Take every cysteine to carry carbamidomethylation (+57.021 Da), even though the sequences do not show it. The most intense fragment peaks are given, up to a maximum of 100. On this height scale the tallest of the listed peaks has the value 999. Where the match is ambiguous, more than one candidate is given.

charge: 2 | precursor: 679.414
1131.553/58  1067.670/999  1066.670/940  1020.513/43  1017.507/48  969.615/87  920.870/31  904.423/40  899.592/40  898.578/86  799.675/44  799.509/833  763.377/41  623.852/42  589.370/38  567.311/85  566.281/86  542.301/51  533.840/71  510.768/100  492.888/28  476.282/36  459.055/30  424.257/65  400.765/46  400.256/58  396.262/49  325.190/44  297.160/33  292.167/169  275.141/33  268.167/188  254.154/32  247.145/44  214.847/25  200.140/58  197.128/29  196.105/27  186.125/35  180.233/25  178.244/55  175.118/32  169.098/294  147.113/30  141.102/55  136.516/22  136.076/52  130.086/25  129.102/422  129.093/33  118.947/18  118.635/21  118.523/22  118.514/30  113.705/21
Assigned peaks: 175.118 y1+ +R; 476.282 y4+ +TIS; 589.370 y5+ +L; 799.509 y7+ +PI; 400.256 y7++; 898.578 y8+ +V; 969.615 y9+ +A; 1066.670 y10+ +P; 533.840 y10++; 292.167 b2+ +YK; 275.141 b2-NH3+; 542.301 b5-NH3+; 141.102 internal PA-CO; 169.098 internal PA; 197.128 internal VP; 268.167 internal PAV; 396.262 internal KPAV; 136.076 imm(Y); 1067.670 y10+ isotope
Possible sequences:
- YKPAVPILTISR [confident, 99%]
Molecular formula: C64H108N16O16; Calculated monoisotopic mass: 1356.8129 Da; Explained intensity: 69%; Source protein: Pyruvate kinase (pyk-1, B7WNA0); Protein's organism: Caenorhabditis elegans; Measured neutral mass: 1356.813 Da

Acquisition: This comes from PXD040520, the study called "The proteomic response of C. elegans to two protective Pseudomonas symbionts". Sample species: Caenorhabditis elegans. Experimental condition: material: whole body; genotype: wild type; treatment: Escherichia coli OP50 (control); time: 12 h post L4 (young adult); medium: peptone-free medium plates. Enzymatic digestion was performed using trypsin. MS2 spectra: HCD, acquired on Orbitrap Fusion Lumos.